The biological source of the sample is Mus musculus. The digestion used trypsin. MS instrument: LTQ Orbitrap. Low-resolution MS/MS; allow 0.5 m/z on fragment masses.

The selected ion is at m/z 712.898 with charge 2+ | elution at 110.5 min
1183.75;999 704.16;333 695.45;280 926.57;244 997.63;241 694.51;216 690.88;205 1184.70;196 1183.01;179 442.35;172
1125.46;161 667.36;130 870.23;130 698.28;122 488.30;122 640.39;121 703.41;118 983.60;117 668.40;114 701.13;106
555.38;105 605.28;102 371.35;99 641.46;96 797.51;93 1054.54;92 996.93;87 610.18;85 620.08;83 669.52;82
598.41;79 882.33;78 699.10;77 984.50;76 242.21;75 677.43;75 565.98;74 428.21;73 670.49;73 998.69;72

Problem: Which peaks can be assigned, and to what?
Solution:
b2	242.21
y3	371.35
b3	428.21
y4	442.35
y5	555.38
p-H2O²⁺	704.16
y7	797.51
y8	926.57
b8	983.60
b8 13C	984.50
y9	997.63
y9 13C	998.69
b9	1054.54
y10	1183.75
y10 13C	1184.70

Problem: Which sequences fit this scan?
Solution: IQWAEELIAAFK[Label:13C(6)] (almost certain)

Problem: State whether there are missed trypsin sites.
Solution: No site was missed.

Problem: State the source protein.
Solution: Citramalyl-CoA lyase, mitochondrial (Clybl, Q8R4N0), residues 289 to 300; number of other genes with the same peptide: 1.

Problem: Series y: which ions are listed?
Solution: y3, y4, y5, y7, y8, y9 and y10.

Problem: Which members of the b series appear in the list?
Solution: b2, b3, b8 and b9.